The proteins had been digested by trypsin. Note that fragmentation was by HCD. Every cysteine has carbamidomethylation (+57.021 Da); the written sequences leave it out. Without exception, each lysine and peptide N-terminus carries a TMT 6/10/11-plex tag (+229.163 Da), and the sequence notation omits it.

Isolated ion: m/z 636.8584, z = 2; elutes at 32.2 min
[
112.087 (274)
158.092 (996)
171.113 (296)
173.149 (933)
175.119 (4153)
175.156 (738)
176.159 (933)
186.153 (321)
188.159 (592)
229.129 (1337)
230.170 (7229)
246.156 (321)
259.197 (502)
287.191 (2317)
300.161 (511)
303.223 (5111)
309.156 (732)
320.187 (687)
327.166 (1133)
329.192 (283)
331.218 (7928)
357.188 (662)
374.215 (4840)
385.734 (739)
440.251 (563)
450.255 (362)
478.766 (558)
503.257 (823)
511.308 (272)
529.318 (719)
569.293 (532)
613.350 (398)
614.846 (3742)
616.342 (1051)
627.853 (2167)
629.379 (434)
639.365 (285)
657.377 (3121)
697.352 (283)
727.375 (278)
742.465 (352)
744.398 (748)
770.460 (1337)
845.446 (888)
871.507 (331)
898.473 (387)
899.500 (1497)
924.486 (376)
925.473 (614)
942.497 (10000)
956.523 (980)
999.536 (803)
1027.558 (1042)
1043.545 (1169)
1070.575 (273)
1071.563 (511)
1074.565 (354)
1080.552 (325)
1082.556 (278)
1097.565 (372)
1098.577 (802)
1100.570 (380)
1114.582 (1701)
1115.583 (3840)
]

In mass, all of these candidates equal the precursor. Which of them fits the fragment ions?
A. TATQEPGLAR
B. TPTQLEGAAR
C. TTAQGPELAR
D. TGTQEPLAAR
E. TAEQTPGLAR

TPTQLEGAAR, option B. Matched b and y ions stand at 5 for A, 15 for B, 5 for C, 6 for D and 5 for E.

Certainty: 99%
Peak labels: y9 = 942.497, b1 = 331.218, tag ion = 230.170, a1 = 303.223, y4 = 374.215, y1 = 175.119, b4 = 657.377, precursor-H2O++ = 627.853, b6 = 899.500, y2-NH3 = 229.129, b5 = 770.460, int PTQ = 327.166, y6 = 616.342, b8 = 1027.558, y1-NH3 = 158.092, b7 = 956.523, y8 = 845.446, y5 = 503.257, y7 = 744.398, int PTQ-H2O = 309.156, b3 = 529.318, y4-NH3 = 357.188, y9-NH3 = 925.473, int PTQL = 440.251, int PTQLE = 569.293, a4 = 629.379, y9-H2O = 924.486, a5 = 742.465, a6 = 871.507, y2 = 246.156, b4-H2O = 639.365, y7-NH3 = 727.375, imm(R-NH3) = 112.087, b3-H2O = 511.308